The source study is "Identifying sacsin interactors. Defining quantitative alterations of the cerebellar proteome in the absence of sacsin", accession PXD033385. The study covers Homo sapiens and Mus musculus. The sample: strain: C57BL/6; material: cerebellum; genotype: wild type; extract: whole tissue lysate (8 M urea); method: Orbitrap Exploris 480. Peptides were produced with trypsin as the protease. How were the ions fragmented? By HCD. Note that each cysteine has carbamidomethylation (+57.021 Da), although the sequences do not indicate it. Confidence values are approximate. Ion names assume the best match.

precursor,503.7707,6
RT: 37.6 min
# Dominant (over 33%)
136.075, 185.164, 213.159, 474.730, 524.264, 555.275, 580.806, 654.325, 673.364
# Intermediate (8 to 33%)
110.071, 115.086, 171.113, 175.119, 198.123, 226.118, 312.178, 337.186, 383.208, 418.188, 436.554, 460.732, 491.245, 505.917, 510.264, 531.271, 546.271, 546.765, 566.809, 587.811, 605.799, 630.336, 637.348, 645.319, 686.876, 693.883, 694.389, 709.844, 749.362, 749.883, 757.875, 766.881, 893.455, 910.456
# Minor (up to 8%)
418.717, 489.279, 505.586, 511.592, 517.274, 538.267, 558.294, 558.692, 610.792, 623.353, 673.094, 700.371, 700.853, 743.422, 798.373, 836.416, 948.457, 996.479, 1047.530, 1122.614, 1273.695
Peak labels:
  175.119 y1+
  312.178 y2+
  538.267 y4+
  383.208 y6++
  491.245 y8++
  555.275 y9++
  605.799 y10++
  654.325 y11++
  436.554 y11+++
  766.881 y13++
  511.592 y13+++
  213.159 b2+
  1122.614 b10+
  630.336 b11++
  686.876 b12++
  743.422 b13++
  546.271 y9-H2O++
  546.765 y9-NH3++
  645.319 y11-H2O++
  709.844 y12-NH3++
  757.875 y13-H2O++
  185.164 a2+
  198.123 int. PQ-CO
  226.118 int. PQ
  110.071 immonium H
Rank 1: VLVLEDRAPEHIIPQPTQTDRAPEHR [firm, 99%]
Mods: none; Cleavages seen: 13 of 25; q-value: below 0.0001; Measured neutral mass: 3016.581 Da